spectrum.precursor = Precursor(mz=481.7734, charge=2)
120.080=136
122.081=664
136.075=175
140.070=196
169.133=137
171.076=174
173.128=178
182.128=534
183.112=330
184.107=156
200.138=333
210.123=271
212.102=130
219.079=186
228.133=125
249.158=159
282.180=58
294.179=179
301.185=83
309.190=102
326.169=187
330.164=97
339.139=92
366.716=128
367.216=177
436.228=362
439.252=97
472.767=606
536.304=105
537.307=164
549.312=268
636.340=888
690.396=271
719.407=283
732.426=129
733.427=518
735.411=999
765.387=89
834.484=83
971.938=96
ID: QVVSLFNR
Match confidence: confident, 99%
Chemical formula: C43H71N13O12 | Calculated monoisotopic mass: 961.5345 Da | Mass error: -2.4 ppm | Share of listed intensity explained: 42% | Cleavages seen: 5 of 7 | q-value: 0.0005 | Protein match: Spastin (SS50377_10813, V6LWK8) | Measured neutral mass: 961.532 Da
Interpreted peaks:
mz,ion
120.08,Imm-F
200.14,a2
210.12,b2-H2O
228.13,b2
309.19,b3-H2O
436.23,y3
472.77,p-H2O++
549.31,y4
636.34,y5
735.41,y6
834.48,y7

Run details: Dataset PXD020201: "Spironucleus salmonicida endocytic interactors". The material is from Spironucleus salmonicida. Sample details: extract: native anti-HA co-immunoprecipitation eluate. Digestion: trypsin. Acquisition was done on Orbitrap Fusion Lumos.